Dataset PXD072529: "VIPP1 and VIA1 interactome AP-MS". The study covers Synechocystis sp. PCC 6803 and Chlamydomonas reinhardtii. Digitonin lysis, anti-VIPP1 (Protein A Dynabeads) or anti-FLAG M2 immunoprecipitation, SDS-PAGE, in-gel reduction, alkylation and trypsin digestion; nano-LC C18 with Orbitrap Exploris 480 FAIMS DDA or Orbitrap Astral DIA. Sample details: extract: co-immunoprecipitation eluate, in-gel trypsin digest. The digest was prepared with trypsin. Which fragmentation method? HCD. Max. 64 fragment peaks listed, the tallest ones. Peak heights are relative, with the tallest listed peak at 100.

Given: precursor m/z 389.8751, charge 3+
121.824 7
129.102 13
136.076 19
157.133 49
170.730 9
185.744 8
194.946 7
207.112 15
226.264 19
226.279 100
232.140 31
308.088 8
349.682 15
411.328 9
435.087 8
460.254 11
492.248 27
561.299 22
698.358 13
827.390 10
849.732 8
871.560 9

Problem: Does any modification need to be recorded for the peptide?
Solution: The answer is no.

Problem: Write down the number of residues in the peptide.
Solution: 11 residues long.

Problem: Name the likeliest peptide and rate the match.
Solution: ALGVEHTIDGR
Certainty: very high, 99%

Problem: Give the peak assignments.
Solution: 157.13 [a2+] | 232.14 [y2+] | 349.68 [y6++] | 460.25 [y4+] | 492.25 [y9++] | 561.30 [y5+] | 698.36 [y6+] | 827.39 [y7+]

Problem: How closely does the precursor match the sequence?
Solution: Error -0.8 ppm vs. calculated m/z 389.8754.